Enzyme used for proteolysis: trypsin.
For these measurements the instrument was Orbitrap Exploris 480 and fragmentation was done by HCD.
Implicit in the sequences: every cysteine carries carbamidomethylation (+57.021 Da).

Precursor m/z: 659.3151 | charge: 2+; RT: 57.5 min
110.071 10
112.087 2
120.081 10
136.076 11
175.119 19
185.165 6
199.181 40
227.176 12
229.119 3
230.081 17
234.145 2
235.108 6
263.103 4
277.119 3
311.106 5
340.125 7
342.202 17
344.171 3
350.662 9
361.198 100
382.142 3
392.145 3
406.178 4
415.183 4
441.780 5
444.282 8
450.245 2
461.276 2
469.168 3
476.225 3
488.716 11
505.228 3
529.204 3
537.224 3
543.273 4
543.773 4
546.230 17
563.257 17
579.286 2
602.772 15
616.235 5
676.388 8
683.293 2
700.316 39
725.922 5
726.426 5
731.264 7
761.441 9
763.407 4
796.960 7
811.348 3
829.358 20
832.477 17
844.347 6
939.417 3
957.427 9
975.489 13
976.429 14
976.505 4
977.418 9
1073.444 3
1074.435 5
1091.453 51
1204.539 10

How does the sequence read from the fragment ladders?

The neutral mass of the precursor (m/z 659.3151, 2+) is 1316.616 Da.

y ladder, starting at 19.018 for water plus a proton, read from the C-terminus:
y1 175.119: +156.101 = R
y2 361.198: +186.079 = W
y3 476.225: +115.027 = D
y4 563.257: +87.032 = S
y5 700.316: +137.059 = H
y6 829.358: +129.042 = E
y7 976.429: +147.071 = F
y8 1091.453: +115.024 = D
y9 1204.539: +113.086 = L/I
How far from the last y ion to MH+? 113.08 = L/I

Series: b; read from: N-terminus; start: a proton (1.007):
b2 227.176: +226.169 = a gap consistent with L/I + L/I
b3 342.202: +115.026 = D
b(n) 957.427: +615.225 = residues left unassigned
From the last b ion to the whole peptide (MH+, less water): 342.19 = possibly R + W (order not shown)

matched_peptide = ILDFEHSDWR; calculated_mass = 1316.615 Da. The steps do not tell L from I, so the letters chosen there are not shown by the ladders.

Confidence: 0.99
Marked peaks: 110.071 [imm. H], 112.087 [imm. R-NH3], 120.081 [imm. F], 175.119 [y1], 199.181 [a2], 227.176 [b2], 229.119 [internal-LD], 235.108 [internal-DF-CO], 263.103 [internal-DF], 277.119 [internal-FE], 340.125 [internal-HSD], 342.202 [b3], 344.171 [y2-NH3], 350.662 [y5++], 361.198 [y2], 392.145 [internal-DFE], 406.178 [y6-H2O++], 415.183 [y6++], 469.168 [internal-EHSD], 476.225 [y3], 488.716 [y7++], 505.228 [internal-LDFE], 529.204 [internal-DFEH], 537.224 [y8-H2O++], 546.230 [y8++], 563.257 [y4], 602.772 [y9++], 683.293 [y5-NH3], 700.316 [y5], 811.348 [y6-H2O], 829.358 [y6], 939.417 [b8-H2O], 957.427 [b8], 976.429 [y7], 1073.444 [y8-H2O], 1074.435 [y8-NH3], 1091.453 [y8], 1204.539 [y9]